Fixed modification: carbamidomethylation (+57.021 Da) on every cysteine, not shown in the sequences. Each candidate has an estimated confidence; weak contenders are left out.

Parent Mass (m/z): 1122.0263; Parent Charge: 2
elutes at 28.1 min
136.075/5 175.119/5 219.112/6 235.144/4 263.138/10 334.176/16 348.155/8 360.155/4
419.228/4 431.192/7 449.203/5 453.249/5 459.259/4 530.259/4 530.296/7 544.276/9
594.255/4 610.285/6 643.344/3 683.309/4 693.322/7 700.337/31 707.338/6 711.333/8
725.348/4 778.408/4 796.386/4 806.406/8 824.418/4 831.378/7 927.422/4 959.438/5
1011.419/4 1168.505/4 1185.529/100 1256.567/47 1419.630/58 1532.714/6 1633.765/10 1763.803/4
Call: YVAFETIYAPEQMPGQQDR
ID confidence: firm
Also possible: none found
Modifications: none | Formula: C100H147N25O32S | Calculated mass: 2242.0365 Da | Cleavages seen: 11 of 18 | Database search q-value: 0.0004 | Source protein: Protein-methionine-sulfoxide reductase catalytic subunit MsrP (msrP, Q8XB74) | Position in protein: 176-194 | Neutral mass: 2242.038 Da | Order not fixed by the main ion series: Y1-V2, F4-E5, P10-E11, P14-D18
Marked peaks:
* 136.075 = imm(Y)
* 175.119 = y(1)
* 219.112 = internal-AF
* 235.144 = a(2)
* 263.138 = b(2)
* 334.176 = b(3)
* 348.155 = internal-AFE
* 449.203 = internal-AFET
* 610.285 = b(5)
* 683.309 = y(6)-17
* 693.322 = b(6)-18
* 700.337 = y(6)
* 711.333 = b(6)
* 806.406 = b(7)-18
* 824.418 = b(7)
* 831.378 = y(7)
* 959.438 = y(8)
* 1168.505 = y(10)-17
* 1185.529 = y(10)
* 1256.567 = y(11)
* 1419.630 = y(12)
* 1532.714 = y(13)
* 1633.765 = y(14)

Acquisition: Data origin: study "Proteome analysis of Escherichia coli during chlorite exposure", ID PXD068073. Taxonomy: Escherichia coli. The protease used was trypsin. Instrument | Orbitrap Astral.